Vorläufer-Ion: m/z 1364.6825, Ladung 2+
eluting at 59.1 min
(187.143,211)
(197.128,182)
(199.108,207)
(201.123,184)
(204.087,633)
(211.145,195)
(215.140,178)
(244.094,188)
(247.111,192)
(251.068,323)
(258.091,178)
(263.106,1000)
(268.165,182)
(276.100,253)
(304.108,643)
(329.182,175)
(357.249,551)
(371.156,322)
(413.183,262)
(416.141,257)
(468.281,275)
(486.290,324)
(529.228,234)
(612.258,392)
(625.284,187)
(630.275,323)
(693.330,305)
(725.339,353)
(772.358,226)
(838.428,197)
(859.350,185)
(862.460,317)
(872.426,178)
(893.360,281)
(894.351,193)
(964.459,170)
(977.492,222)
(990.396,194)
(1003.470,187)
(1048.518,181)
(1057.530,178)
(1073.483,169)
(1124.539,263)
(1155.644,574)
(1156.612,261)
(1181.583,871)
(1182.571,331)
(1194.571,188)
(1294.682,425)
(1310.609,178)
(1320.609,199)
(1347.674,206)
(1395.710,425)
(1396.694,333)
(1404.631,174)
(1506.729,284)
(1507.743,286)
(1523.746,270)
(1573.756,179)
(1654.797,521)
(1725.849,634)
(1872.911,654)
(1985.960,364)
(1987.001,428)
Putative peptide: TINGEDILFAMQTLGFDNYVEPLK, probability 99%
Modified residues: none
Monoisotopic mass: 2727.3466 Da
Explained intensity: 44%
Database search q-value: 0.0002
Precursor neutral mass: 2727.350 Da
Order not shown by the fragments: T1-I2, G4-D6, G15-F16, N18-V20, P22-K24
Marked peaks: 187.143 a2, 197.128 b2-H2O, 211.145 internal PL, 215.140 b2, 329.182 b3, 357.249 y3, 416.141 internal NGED, 468.281 y4-H2O, 486.290 y4, 612.258 b6-H2O, 630.275 b6, 725.339 b7-H2O, 838.428 b8-H2O, 862.460 y7, 977.492 y8, 1057.530 b10-NH3, 1181.583 y10, 1294.682 y11, 1395.710 y12, 1506.729 y13-NH3, 1507.743 y13-NH3 M+1, 1523.746 y13, 1654.797 y14, 1725.849 y15, 1872.911 y16

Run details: Source species: Pocillopora acuta. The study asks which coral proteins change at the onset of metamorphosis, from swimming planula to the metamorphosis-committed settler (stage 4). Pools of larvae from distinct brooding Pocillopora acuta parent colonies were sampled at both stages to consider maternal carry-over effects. Sample details: material: whole larvae (pool of 10); time: planula larva. Proteins were cut into peptides with trypsin. Instrument = Q Exactive HF; fragmentation = HCD.